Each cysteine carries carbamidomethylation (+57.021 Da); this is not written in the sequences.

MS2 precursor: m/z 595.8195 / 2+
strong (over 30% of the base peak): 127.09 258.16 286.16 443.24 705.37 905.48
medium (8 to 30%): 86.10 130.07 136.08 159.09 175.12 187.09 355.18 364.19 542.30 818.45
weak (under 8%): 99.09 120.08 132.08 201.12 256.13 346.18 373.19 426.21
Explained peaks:
905.48 → y8
705.37 → y6
443.24 → y4
258.16 → a2
286.16 → b2
86.10 → imm L/I
542.30 → y5
136.08 → imm Y
818.45 → y7
355.18 → b3-H2O
159.09 → imm W
175.12 → y1
364.19 → SLY internal
373.19 → b3
426.21 → y4-NH3
201.12 → SL internal
346.18 → y3
What it could be:
1. VWSLYVPNGR, 99%
Mods: none | Calculated mass: 1189.6244 Da | Mass error: +0.0 ppm | Intensity explained: 77% | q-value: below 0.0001 | Neutral mass: 1189.624 Da | Residues whose order the peaks leave open: V1-W2, N8-G9

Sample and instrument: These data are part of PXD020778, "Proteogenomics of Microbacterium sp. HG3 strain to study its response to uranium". The origin of the sample is Microbacterium sp. The sample: strain: HG3. Protease: trypsin. Measured on Q Exactive HF.